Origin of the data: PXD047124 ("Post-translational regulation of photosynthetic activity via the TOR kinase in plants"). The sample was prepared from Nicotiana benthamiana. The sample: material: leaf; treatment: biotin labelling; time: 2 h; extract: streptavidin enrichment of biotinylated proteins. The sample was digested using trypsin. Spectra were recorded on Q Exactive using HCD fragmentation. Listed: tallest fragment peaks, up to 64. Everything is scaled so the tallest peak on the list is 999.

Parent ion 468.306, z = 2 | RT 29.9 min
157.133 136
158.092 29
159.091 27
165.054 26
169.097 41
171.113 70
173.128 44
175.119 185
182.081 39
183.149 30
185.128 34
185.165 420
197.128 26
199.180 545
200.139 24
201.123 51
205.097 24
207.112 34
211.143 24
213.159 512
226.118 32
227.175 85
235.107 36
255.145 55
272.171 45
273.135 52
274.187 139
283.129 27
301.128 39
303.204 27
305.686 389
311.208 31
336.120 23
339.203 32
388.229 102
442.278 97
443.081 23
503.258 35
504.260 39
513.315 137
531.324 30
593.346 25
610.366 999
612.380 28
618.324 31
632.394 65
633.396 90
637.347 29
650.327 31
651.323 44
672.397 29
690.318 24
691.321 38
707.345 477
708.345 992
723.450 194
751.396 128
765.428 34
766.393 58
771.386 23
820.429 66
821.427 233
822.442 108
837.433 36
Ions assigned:
175.119  y1 +R
272.171  y2 +P
442.278  y4 +GI
513.315  y5 +A
610.366  y6 +P
305.686  y6++
723.450  y7 +I
213.159  b2 +VI
158.092  y1-NH3
255.145  y2-NH3
185.165  a2
169.097  internal-PA
171.113  internal-GI
183.149  internal-IP-CO
199.180  internal-II-CO
211.143  internal-IP
226.118  internal-PAG
227.175  internal-II
339.203  internal-IPAG
Possible peptides:
#1 VIIPAGIPR (very strong)
Formula: C44H78N12O10 | Calculated mass: 934.5964 Da | Matched intensity: 52% | Cleavages seen: 6 of 8 | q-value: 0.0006 | Precursor neutral mass: 934.597 Da